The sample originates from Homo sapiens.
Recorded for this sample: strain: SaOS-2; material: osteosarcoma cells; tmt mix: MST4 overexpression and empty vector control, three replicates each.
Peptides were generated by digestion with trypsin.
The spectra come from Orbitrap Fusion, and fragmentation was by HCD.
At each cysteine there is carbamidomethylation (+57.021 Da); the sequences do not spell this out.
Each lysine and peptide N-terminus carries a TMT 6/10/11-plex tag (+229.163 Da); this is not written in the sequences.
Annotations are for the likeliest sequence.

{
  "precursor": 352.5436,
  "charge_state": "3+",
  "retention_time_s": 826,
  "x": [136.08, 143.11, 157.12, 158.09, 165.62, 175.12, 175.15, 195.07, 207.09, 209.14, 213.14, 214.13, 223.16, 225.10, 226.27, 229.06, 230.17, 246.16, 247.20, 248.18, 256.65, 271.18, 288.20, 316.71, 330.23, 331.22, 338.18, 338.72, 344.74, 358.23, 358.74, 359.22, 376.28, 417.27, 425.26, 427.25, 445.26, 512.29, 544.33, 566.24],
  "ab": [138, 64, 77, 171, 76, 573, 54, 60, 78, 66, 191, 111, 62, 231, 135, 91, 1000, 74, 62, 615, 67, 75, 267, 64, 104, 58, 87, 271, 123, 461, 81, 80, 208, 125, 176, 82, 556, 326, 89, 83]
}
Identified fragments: y1-NH3 = 158.09, y1 = 175.12, int. SH-H2O = 207.09, y3++ = 213.14, int. SH = 225.10, intact tag = 230.17, y4++ = 256.65, y2-NH3 = 271.18, y2 = 288.20, a1 = 330.23, int. SHI = 338.18, b1 = 358.23, a2 = 417.27, y3 = 425.26, b2-H2O = 427.25, b2 = 445.26, y4 = 512.29, b3 = 544.33
Peptide: QSVSHIR
How sure: firm, 99%
Mods: only the fixed ones
Formula: C42[13C]4H79N14[15N]O13
Calculated mass: 1054.6086 Da
Precursor error: +0.3 ppm
Intensity explained: 64%
Bond coverage: 6 of 6
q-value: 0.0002
Protein: Transport and Golgi organization protein 6 homolog (TANGO6, Q9C0B7)
Residues: 491-497
Organism: Homo sapiens
Neutral mass: 1054.609 Da